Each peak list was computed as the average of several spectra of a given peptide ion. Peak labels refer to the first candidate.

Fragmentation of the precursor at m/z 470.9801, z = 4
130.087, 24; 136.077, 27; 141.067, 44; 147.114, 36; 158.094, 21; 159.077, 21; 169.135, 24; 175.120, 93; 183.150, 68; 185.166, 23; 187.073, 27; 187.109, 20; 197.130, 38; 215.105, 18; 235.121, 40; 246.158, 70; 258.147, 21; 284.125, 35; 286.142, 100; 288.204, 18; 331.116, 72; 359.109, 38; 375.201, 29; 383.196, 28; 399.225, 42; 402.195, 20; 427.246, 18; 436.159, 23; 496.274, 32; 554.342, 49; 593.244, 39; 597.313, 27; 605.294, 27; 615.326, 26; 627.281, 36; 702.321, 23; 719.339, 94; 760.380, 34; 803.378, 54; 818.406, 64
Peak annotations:
286.142: b3
719.339: y6
175.120: y1
246.158: y2
818.406: y7
399.225: b4
375.201: y3
187.073: b2
605.294: y5
159.077: a2
158.094: y1-17
258.147: a3
187.109: internal DV-28
215.105: internal DV
Best hit: ADVLPLDSN[+0.9840]HVNTEEAR - very high
PTMs: deamidation on N9
Formula: C78H125N23O31
Theoretical neutral mass: 1879.8912 Da
Intensity explained: 42%
Stretches of unproven order: A1-D2, P5-H10, T13-E14

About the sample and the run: Source organism: Escherichia coli. MS/MS fragmentation: HCD.